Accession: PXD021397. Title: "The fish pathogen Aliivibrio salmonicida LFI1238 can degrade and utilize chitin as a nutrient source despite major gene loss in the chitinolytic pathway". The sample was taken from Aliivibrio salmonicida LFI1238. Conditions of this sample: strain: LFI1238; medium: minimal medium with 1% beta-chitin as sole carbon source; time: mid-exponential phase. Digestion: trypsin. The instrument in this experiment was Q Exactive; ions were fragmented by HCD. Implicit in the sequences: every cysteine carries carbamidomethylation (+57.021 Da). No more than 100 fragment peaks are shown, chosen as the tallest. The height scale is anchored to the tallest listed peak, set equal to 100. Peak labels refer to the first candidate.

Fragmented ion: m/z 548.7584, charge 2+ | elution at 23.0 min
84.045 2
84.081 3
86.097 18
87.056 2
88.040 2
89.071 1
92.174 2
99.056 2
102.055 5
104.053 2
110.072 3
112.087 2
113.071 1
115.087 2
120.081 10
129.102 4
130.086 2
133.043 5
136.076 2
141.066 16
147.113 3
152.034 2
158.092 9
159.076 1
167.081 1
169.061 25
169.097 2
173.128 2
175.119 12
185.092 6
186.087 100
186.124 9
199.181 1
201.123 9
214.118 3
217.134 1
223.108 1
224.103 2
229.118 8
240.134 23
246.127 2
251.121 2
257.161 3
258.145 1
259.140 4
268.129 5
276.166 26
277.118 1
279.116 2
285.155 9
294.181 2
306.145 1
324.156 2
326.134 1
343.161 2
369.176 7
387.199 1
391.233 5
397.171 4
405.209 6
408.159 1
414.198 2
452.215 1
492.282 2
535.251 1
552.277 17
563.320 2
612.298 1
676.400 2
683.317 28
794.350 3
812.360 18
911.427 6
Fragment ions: 175.12 is y1 +R; 276.17 is y2 +T; 405.21 is y3 +E; 552.28 is y4 +F; 683.32 is y5 +M; 812.36 is y6 +E; 911.43 is y7 +V; 186.09 is b2 +AN; 285.16 is b3 +V; 414.20 is b4 +E; 259.14 is y2-NH3; 387.20 is y3-H2O; 535.25 is y4-NH3; 794.35 is y6-H2O; 169.06 is b2-NH3; 268.13 is b3-NH3; 397.17 is b4-NH3; 158.09 is a2; 257.16 is a3; 186.12 is NV-CO internal; 201.12 is VE-CO internal; 214.12 is NV internal; 229.12 is VE internal; 251.12 is MF-CO internal; 277.12 is FE internal; 279.12 is MF internal; 343.16 is NVE internal; 408.16 is EMF internal; 84.05 is imm E-H2O; 87.06 is imm N; 102.06 is imm E; 104.05 is imm M; 112.09 is imm R-NH3; 120.08 is imm F
Assignment: ANVEMFETR [near certain, 99%]
Monoisotopic mass: 1095.5019 Da
Share of listed intensity explained: 71%
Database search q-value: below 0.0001
Source protein: Large ribosomal subunit protein bL9 (rplI, B6EMP3)
Residues: 42-50
Organism: Aliivibrio salmonicida
Observed mass: 1095.502 Da
Residues whose order the peaks leave open: A1-N2